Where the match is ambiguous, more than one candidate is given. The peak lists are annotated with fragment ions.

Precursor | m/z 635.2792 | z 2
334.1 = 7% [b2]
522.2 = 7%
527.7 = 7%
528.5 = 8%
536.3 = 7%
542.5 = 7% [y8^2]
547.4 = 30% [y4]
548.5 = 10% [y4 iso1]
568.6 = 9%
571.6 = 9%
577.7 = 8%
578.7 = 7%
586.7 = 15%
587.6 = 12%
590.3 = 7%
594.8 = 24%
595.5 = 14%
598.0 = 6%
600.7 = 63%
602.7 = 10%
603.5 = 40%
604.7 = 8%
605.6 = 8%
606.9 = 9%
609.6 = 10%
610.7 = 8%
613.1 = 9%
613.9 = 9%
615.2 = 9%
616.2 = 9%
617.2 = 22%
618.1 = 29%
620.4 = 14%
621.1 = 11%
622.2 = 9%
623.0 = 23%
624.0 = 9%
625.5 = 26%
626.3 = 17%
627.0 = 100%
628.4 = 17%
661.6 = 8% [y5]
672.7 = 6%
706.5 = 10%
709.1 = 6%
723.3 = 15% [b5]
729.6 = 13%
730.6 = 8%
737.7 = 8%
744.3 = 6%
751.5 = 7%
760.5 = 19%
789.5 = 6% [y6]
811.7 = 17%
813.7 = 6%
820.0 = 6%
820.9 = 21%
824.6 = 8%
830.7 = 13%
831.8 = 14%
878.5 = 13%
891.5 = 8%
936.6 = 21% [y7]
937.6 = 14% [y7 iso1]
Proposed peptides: {"WM(ox)M(ox)QNPQFR": 0.99}
Formula: C55H80N16O15S2; Calculated monoisotopic mass: 1268.5430 Da; Intensity explained: 13%; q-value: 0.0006; Precursor neutral mass: 1268.544 Da; Order taken from the database: P6-R9

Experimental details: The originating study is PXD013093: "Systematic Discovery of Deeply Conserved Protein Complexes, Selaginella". Sample from Selaginella moellendorffii. Sample conditions: run type: fraction series; material: green tissue; extract: native protein extract, size exclusion chromatography; fraction: SEC fraction 04. The proteins underwent trypsin digestion. The spectra were recorded on Orbitrap Fusion Lumos. Fragment tolerance: 0.5 m/z.